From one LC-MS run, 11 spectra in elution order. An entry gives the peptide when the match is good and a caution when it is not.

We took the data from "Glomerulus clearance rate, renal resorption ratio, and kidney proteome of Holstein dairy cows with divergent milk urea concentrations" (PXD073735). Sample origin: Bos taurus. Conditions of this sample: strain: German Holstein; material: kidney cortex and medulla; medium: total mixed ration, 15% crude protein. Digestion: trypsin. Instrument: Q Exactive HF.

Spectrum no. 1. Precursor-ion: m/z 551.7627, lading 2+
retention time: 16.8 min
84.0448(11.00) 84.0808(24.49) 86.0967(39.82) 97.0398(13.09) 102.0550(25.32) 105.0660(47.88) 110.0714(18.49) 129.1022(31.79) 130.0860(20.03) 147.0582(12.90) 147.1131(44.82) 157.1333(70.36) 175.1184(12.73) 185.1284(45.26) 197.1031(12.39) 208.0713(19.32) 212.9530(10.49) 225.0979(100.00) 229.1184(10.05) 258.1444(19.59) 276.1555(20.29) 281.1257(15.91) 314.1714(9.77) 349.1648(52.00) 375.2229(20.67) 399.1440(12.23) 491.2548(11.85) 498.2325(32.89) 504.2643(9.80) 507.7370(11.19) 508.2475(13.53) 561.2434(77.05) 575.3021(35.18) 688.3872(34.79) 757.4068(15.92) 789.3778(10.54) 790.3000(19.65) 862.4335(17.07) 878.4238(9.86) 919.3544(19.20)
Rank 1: unknown

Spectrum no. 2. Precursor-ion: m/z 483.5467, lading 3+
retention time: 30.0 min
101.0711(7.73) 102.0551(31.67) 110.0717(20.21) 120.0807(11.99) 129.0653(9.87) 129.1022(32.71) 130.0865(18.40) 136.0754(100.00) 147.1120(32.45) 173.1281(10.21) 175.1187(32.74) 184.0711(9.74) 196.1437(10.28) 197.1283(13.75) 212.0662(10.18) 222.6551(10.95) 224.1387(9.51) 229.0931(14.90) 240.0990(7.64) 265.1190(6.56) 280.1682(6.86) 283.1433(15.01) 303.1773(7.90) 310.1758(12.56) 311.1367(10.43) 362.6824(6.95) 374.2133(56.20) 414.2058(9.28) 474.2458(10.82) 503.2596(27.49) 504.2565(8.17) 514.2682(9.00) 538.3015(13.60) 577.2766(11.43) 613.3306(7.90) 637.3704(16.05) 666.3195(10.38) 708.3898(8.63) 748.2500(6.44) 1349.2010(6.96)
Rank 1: YFNNENYEAQR isolated at M+1
P(correct): 0.98
Competing matches: none close
Ion assignments:
101.0711(7.73)(imm. Q) 102.0551(31.67)(imm. E) 110.0717(20.21)(?) 120.0807(11.99)(imm. F) 129.0653(9.87)(?) 129.1022(32.71)(?) 130.0865(18.40)(?) 136.0754(100.00)(imm. Y) 147.1120(32.45)(?) 173.1281(10.21)(?) 175.1187(32.74)(y1) 184.0711(9.74)(?) 196.1437(10.28)(?) 197.1283(13.75)(?) 212.0662(10.18)(?) 222.6551(10.95)(?) 224.1387(9.51)(?) 229.0931(14.90)(internal-NN) 240.0990(7.64)(?) 265.1190(6.56)(?) 280.1682(6.86)(?) 283.1433(15.01)(a2) 303.1773(7.90)(y2) 310.1758(12.56)(?) 311.1367(10.43)(b2) 362.6824(6.95)(?) 374.2133(56.20)(y3) 414.2058(9.28)(?) 474.2458(10.82)(?) 503.2596(27.49)(y4) 504.2565(8.17)(?) 514.2682(9.00)(?) 538.3015(13.60)(?) 577.2766(11.43)(?) 613.3306(7.90)(?) 637.3704(16.05)(?) 666.3195(10.38)(y5) 708.3898(8.63)(?) 748.2500(6.44)(?) 1349.2010(6.96)(?)

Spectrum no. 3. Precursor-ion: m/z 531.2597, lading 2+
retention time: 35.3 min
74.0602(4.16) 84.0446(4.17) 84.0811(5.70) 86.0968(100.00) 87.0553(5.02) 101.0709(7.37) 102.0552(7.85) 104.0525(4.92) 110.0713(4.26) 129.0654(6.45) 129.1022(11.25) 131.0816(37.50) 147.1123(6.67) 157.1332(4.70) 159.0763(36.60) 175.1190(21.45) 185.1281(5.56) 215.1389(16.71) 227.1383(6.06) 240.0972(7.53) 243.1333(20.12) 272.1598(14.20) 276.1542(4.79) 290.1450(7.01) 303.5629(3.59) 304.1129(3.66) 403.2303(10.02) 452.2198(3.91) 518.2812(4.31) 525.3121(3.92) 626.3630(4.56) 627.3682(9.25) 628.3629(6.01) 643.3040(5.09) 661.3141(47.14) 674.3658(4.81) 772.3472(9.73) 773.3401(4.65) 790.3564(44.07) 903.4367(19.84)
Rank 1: SALEEEIDR
P(correct): 0.99
Competing matches: none close
Ion assignments:
74.0602(4.16)(?) 84.0446(4.17)(imm. E-H2O) 84.0811(5.70)(?) 86.0968(100.00)(imm. L/I) 87.0553(5.02)(?) 101.0709(7.37)(?) 102.0552(7.85)(imm. E) 104.0525(4.92)(?) 110.0713(4.26)(?) 129.0654(6.45)(?) 129.1022(11.25)(?) 131.0816(37.50)(a2) 147.1123(6.67)(?) 157.1332(4.70)(internal-AL-CO) 159.0763(36.60)(b2) 175.1190(21.45)(y1) 185.1281(5.56)(internal-AL) 215.1389(16.71)(internal-LE-CO) 227.1383(6.06)(?) 240.0972(7.53)(?) 243.1333(20.12)(internal-LE) 272.1598(14.20)(b3) 276.1542(4.79)(?) 290.1450(7.01)(y2) 303.5629(3.59)(?) 304.1129(3.66)(?) 403.2303(10.02)(y3) 452.2198(3.91)(y7 2+) 518.2812(4.31)(?) 525.3121(3.92)(?) 626.3630(4.56)(?) 627.3682(9.25)(?) 628.3629(6.01)(?) 643.3040(5.09)(y5-H2O) 661.3141(47.14)(y5) 674.3658(4.81)(?) 772.3472(9.73)(y6-H2O) 773.3401(4.65)(?) 790.3564(44.07)(y6) 903.4367(19.84)(y7)

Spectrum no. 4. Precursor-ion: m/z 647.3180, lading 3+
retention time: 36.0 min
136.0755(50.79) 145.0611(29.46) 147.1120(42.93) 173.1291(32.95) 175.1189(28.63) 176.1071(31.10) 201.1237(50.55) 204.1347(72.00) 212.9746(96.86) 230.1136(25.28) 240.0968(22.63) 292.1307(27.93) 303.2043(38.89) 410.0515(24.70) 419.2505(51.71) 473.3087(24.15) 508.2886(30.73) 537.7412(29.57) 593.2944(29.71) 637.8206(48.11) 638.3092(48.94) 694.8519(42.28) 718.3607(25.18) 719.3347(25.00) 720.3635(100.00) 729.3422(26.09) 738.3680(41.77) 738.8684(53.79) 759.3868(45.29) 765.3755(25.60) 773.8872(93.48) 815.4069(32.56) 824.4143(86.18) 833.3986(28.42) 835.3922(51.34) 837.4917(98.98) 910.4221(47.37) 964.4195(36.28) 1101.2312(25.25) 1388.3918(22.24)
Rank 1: SGFTASTQAQKDEDGLVGK isolated at M+1
P(correct): 0.99
Competing matches: none close
Ion assignments:
136.0755(50.79)(?) 145.0611(29.46)(b2) 147.1120(42.93)(y1) 173.1291(32.95)(?) 175.1189(28.63)(?) 176.1071(31.10)(?) 201.1237(50.55)(?) 204.1347(72.00)(y2) 212.9746(96.86)(?) 230.1136(25.28)(?) 240.0968(22.63)(?) 292.1307(27.93)(b3) 303.2043(38.89)(y3) 410.0515(24.70)(?) 419.2505(51.71)(?) 473.3087(24.15)(y5) 508.2886(30.73)(?) 537.7412(29.57)(?) 593.2944(29.71)(?) 637.8206(48.11)(?) 638.3092(48.94)(?) 694.8519(42.28)(y13 2+) 718.3607(25.18)(?) 719.3347(25.00)(?) 720.3635(100.00)(?) 729.3422(26.09)(?) 738.3680(41.77)(y14 2+) 738.8684(53.79)(y14 2+ iso1) 759.3868(45.29)(?) 765.3755(25.60)(y15-NH3 2+) 773.8872(93.48)(y15 2+) 815.4069(32.56)(y16-H2O 2+) 824.4143(86.18)(y16 2+) 833.3986(28.42)(?) 835.3922(51.34)(?) 837.4917(98.98)(?) 910.4221(47.37)(?) 964.4195(36.28)(?) 1101.2312(25.25)(?) 1388.3918(22.24)(?)

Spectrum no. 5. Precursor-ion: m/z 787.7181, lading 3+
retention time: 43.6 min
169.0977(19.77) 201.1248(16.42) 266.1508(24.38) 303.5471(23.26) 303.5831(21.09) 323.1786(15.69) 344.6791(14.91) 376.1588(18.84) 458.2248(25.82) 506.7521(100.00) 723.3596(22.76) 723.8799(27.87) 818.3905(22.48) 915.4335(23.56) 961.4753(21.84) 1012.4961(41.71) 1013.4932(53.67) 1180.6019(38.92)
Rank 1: VEEGEPSVSPPAPAPPPATDSAEK isolated at M+2
P(correct): 0.60
Competing matches: anything else 0.40
Ion assignments:
169.0977(19.77)(internal-PA) 201.1248(16.42)(a2) 266.1508(24.38)(internal-PPA) 303.5471(23.26)(?) 303.5831(21.09)(?) 323.1786(15.69)(?) 344.6791(14.91)(?) 376.1588(18.84)(?) 458.2248(25.82)(y9 2+) 506.7521(100.00)(y10 2+) 723.3596(22.76)(?) 723.8799(27.87)(?) 818.3905(22.48)(y8) 915.4335(23.56)(?) 961.4753(21.84)(?) 1012.4961(41.71)(y10) 1013.4932(53.67)(y10 iso1) 1180.6019(38.92)(?)

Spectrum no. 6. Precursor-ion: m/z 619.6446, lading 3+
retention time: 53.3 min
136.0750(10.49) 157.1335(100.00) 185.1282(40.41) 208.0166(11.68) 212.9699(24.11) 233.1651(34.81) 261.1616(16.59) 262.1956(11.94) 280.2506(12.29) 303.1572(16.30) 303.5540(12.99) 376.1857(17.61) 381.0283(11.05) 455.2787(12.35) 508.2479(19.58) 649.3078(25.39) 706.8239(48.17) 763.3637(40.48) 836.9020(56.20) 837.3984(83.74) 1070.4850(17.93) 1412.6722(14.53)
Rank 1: IAFIFNNLSQSNMTQ(deam)K
P(correct): 0.10
Competing matches: IAFIFNN(deam)LSQSNMTQK 0.10; IAFIFN(deam)NLSQSNMTQK 0.05; IAFIFNNLSQSN(deam)MTQK 0.05; anything else 0.70
The fragments leave the site open.
Ion assignments under the best match:
136.0750(10.49)(?) 157.1335(100.00)(a2) 185.1282(40.41)(b2) 208.0166(11.68)(?) 212.9699(24.11)(?) 233.1651(34.81)(internal-FI-CO) 261.1616(16.59)(internal-FI) 262.1956(11.94)(?) 280.2506(12.29)(?) 303.1572(16.30)(?) 303.5540(12.99)(?) 376.1857(17.61)(?) 381.0283(11.05)(?) 455.2787(12.35)(?) 508.2479(19.58)(y4) 649.3078(25.39)(?) 706.8239(48.17)(y12 2+) 763.3637(40.48)(y13 2+) 836.9020(56.20)(y14 2+) 837.3984(83.74)(y14 2+ iso1) 1070.4850(17.93)(?) 1412.6722(14.53)(y12)

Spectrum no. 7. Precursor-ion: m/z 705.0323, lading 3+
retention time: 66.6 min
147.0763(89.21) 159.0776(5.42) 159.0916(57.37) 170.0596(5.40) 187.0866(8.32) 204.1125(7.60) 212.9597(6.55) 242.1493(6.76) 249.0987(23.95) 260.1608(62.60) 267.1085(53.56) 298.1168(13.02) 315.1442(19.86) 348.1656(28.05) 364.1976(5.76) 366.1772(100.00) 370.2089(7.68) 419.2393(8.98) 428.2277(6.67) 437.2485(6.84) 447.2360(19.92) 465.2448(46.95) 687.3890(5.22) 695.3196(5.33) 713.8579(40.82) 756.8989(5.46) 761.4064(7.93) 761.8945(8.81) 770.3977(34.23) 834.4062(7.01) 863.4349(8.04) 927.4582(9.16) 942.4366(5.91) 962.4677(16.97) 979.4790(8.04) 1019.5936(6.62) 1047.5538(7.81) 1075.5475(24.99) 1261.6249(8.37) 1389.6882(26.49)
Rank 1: EHVVPIAVSHNDQIWQIQ
P(correct): 0.90
Competing matches: none close
Ion assignments:
147.0763(89.21)(y1) 159.0776(5.42)(?) 159.0916(57.37)(imm. W) 170.0596(5.40)(?) 187.0866(8.32)(?) 204.1125(7.60)(?) 212.9597(6.55)(?) 242.1493(6.76)(y2-H2O) 249.0987(23.95)(b2-H2O) 260.1608(62.60)(y2) 267.1085(53.56)(b2) 298.1168(13.02)(?) 315.1442(19.86)(internal-WQ) 348.1656(28.05)(b3-H2O) 364.1976(5.76)(?) 366.1772(100.00)(b3) 370.2089(7.68)(y3-H2O) 419.2393(8.98)(?) 428.2277(6.67)(internal-QIW) 437.2485(6.84)(a4) 447.2360(19.92)(b4-H2O) 465.2448(46.95)(b4) 687.3890(5.22)(y5) 695.3196(5.33)(?) 713.8579(40.82)(b13 2+) 756.8989(5.46)(?) 761.4064(7.93)(?) 761.8945(8.81)(?) 770.3977(34.23)(b14 2+) 834.4062(7.01)(?) 863.4349(8.04)(b15 2+) 927.4582(9.16)(b16 2+) 942.4366(5.91)(?) 962.4677(16.97)(?) 979.4790(8.04)(?) 1019.5936(6.62)(?) 1047.5538(7.81)(?) 1075.5475(24.99)(?) 1261.6249(8.37)(?) 1389.6882(26.49)(?)

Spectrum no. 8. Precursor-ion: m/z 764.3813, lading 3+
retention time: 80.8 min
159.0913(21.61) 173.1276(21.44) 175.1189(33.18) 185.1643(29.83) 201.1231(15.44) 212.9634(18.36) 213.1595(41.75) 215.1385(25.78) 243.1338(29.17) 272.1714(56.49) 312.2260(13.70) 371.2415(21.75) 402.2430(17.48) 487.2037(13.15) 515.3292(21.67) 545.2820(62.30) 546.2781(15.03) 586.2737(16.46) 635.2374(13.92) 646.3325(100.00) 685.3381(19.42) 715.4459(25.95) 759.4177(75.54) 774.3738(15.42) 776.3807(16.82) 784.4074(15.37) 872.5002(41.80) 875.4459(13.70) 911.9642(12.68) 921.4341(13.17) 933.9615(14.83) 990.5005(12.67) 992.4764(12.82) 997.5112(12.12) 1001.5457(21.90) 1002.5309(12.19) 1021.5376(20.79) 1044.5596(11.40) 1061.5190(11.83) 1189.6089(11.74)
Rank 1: IEEDVVVTDTGMELLTC(pam)VPR isolated at M+1
P(correct): 0.99
Competing matches: none close
Ion assignments:
159.0913(21.61)(?) 173.1276(21.44)(internal-VT-CO) 175.1189(33.18)(y1) 185.1643(29.83)(?) 201.1231(15.44)(internal-VT) 212.9634(18.36)(?) 213.1595(41.75)(?) 215.1385(25.78)(a2) 243.1338(29.17)(b2) 272.1714(56.49)(y2) 312.2260(13.70)(?) 371.2415(21.75)(y3) 402.2430(17.48)(?) 487.2037(13.15)(b4) 515.3292(21.67)(?) 545.2820(62.30)(y4) 546.2781(15.03)(?) 586.2737(16.46)(b5) 635.2374(13.92)(?) 646.3325(100.00)(y5) 685.3381(19.42)(b6) 715.4459(25.95)(?) 759.4177(75.54)(y6) 774.3738(15.42)(?) 776.3807(16.82)(?) 784.4074(15.37)(b7) 872.5002(41.80)(y7) 875.4459(13.70)(?) 911.9642(12.68)(?) 921.4341(13.17)(?) 933.9615(14.83)(?) 990.5005(12.67)(?) 992.4764(12.82)(?) 997.5112(12.12)(?) 1001.5457(21.90)(y8) 1002.5309(12.19)(?) 1021.5376(20.79)(?) 1044.5596(11.40)(?) 1061.5190(11.83)(?) 1189.6089(11.74)(y10)

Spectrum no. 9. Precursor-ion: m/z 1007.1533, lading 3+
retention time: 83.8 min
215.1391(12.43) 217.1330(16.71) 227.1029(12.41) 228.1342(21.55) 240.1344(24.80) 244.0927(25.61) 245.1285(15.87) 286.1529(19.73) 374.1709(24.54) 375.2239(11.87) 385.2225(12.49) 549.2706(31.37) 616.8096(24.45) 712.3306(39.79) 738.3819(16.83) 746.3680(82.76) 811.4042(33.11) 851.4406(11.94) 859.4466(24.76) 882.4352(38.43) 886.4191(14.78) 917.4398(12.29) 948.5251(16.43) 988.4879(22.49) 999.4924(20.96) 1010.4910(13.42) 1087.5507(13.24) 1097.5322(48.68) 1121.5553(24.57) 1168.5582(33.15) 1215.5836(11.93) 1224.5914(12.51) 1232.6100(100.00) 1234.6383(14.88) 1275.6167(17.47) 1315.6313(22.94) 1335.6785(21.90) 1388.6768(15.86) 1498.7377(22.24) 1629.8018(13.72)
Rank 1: AGLTVDDVDIFEINEAFASQAVYC(pam)VEK isolated at M+2
P(correct): 0.90
Competing matches: AGLTVDDVDIFEIN(deam)EAFASQAVYC(pam)VEK isolated at M+1 0.05
Either deamidation, or the instrument picked a heavier isotope.
Ion assignments under the best match:
215.1391(12.43)(?) 217.1330(16.71)(?) 227.1029(12.41)(?) 228.1342(21.55)(?) 240.1344(24.80)(?) 244.0927(25.61)(?) 245.1285(15.87)(?) 286.1529(19.73)(?) 374.1709(24.54)(?) 375.2239(11.87)(y3) 385.2225(12.49)(?) 549.2706(31.37)(y4) 616.8096(24.45)(?) 712.3306(39.79)(y5) 738.3819(16.83)(?) 746.3680(82.76)(?) 811.4042(33.11)(y6) 851.4406(11.94)(?) 859.4466(24.76)(?) 882.4352(38.43)(y7) 886.4191(14.78)(b9) 917.4398(12.29)(?) 948.5251(16.43)(?) 988.4879(22.49)(?) 999.4924(20.96)(b10) 1010.4910(13.42)(y8) 1087.5507(13.24)(?) 1097.5322(48.68)(y9) 1121.5553(24.57)(?) 1168.5582(33.15)(y10) 1215.5836(11.93)(?) 1224.5914(12.51)(?) 1232.6100(100.00)(?) 1234.6383(14.88)(?) 1275.6167(17.47)(b12) 1315.6313(22.94)(y11) 1335.6785(21.90)(?) 1388.6768(15.86)(b13) 1498.7377(22.24)(?) 1629.8018(13.72)(?)

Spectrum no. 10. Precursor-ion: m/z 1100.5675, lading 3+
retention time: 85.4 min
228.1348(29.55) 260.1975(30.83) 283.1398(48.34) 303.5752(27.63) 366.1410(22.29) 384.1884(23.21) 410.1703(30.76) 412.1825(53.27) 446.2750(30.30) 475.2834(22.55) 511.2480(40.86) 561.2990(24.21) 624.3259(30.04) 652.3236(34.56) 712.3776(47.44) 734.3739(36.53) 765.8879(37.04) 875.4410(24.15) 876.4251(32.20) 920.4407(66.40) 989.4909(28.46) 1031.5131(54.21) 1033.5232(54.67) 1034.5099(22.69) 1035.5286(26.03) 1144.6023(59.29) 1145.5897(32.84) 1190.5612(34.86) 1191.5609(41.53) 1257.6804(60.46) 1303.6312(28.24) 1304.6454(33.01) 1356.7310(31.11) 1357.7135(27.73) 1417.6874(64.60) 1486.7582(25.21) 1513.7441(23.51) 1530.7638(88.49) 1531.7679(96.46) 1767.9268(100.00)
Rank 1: HLLNYAYNSNINIPNAEVLLNNEIDWLK isolated at M+2
P(correct): 0.98
Competing matches: none close
Ion assignments:
228.1348(29.55)(internal-LN) 260.1975(30.83)(y2) 283.1398(48.34)(internal-PNA) 303.5752(27.63)(?) 366.1410(22.29)(?) 384.1884(23.21)(?) 410.1703(30.76)(?) 412.1825(53.27)(internal-PNAE) 446.2750(30.30)(y3) 475.2834(22.55)(?) 511.2480(40.86)(internal-PNAEV) 561.2990(24.21)(y4) 624.3259(30.04)(?) 652.3236(34.56)(b11 2+) 712.3776(47.44)(b6) 734.3739(36.53)(?) 765.8879(37.04)(b13 2+) 875.4410(24.15)(b7) 876.4251(32.20)(?) 920.4407(66.40)(?) 989.4909(28.46)(b8) 1031.5131(54.21)(y8) 1033.5232(54.67)(?) 1034.5099(22.69)(?) 1035.5286(26.03)(?) 1144.6023(59.29)(y9) 1145.5897(32.84)(?) 1190.5612(34.86)(b10) 1191.5609(41.53)(b10 iso1) 1257.6804(60.46)(y10) 1303.6312(28.24)(b11) 1304.6454(33.01)(b11 iso1) 1356.7310(31.11)(?) 1357.7135(27.73)(?) 1417.6874(64.60)(b12) 1486.7582(25.21)(?) 1513.7441(23.51)(b13-NH3) 1530.7638(88.49)(b13) 1531.7679(96.46)(b13 iso1) 1767.9268(100.00)(y15)

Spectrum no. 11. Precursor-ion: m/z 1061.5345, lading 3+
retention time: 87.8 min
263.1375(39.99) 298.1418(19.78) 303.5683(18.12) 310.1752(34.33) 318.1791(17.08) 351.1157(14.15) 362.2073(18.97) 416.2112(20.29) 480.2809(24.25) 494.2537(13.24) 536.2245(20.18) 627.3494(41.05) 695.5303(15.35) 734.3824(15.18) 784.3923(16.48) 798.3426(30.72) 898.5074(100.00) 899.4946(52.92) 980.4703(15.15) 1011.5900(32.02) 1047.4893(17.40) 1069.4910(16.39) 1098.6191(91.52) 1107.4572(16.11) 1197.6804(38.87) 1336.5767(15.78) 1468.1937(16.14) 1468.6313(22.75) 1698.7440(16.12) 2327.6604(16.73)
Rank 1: YVVC(pam)FDPLDGSSNIDC(pam)LVSIGTIFGIYK isolated at M+2
P(correct): 0.85
Competing matches: anything else 0.15
Ion assignments:
263.1375(39.99)(b2) 298.1418(19.78)(?) 303.5683(18.12)(?) 310.1752(34.33)(y2) 318.1791(17.08)(internal-IFG) 351.1157(14.15)(?) 362.2073(18.97)(b3) 416.2112(20.29)(?) 480.2809(24.25)(y4) 494.2537(13.24)(?) 536.2245(20.18)(?) 627.3494(41.05)(y5) 695.5303(15.35)(?) 734.3824(15.18)(?) 784.3923(16.48)(?) 798.3426(30.72)(b6) 898.5074(100.00)(y8) 899.4946(52.92)(?) 980.4703(15.15)(?) 1011.5900(32.02)(y9) 1047.4893(17.40)(?) 1069.4910(16.39)(?) 1098.6191(91.52)(y10) 1107.4572(16.11)(?) 1197.6804(38.87)(y11) 1336.5767(15.78)(b12-H2O) 1468.1937(16.14)(?) 1468.6313(22.75)(b13) 1698.7440(16.12)(?) 2327.6604(16.73)(?)